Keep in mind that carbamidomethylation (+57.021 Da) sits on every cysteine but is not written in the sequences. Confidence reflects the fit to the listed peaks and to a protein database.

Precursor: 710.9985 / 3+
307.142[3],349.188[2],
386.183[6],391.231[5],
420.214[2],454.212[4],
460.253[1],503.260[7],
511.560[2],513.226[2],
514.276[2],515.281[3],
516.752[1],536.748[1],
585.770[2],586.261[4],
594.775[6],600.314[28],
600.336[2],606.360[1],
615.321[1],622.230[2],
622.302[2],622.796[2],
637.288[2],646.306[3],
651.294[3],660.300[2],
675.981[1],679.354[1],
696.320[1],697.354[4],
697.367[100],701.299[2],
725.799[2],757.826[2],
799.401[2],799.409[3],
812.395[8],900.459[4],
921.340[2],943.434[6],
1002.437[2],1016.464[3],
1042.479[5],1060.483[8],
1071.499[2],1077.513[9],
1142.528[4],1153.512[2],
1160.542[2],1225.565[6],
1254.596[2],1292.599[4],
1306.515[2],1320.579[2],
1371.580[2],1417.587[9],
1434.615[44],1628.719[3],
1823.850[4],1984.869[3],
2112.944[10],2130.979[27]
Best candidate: KPCKPSTTCQMDPPPVCK
Match confidence: 0.99
Could also be: none found
PTMs: only the fixed ones
Calculated monoisotopic mass: 2129.9730 Da
Matched intensity: 75%
Protein: Complement component C9 (c9, A0A6P6K562)
Order not fixed by the main ion series: K1-C3, P5-T7, P15-V16
Fragment matches:
307.142 y2
349.188 y6 2+
386.183 b3
391.231 internal PPPV
454.212 internal PPVC
503.260 y4
514.276 b4
585.770 b10-H2O 2+
586.261 b10-NH3 2+
594.775 b10 2+
600.314 y5
651.294 b11-H2O 2+
660.300 b11 2+
697.367 y6
757.826 b13-NH3 2+
799.409 b7
812.395 y7
900.459 b8
943.434 y8
1042.479 b9-H2O
1060.483 b9
1071.499 y9
1417.587 b12-NH3
1434.615 b12
1628.719 b14
1984.869 b17
2130.979 p

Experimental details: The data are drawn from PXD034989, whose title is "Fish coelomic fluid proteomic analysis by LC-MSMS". Protease used: trypsin. Mass spectrometer: timsTOF Pro.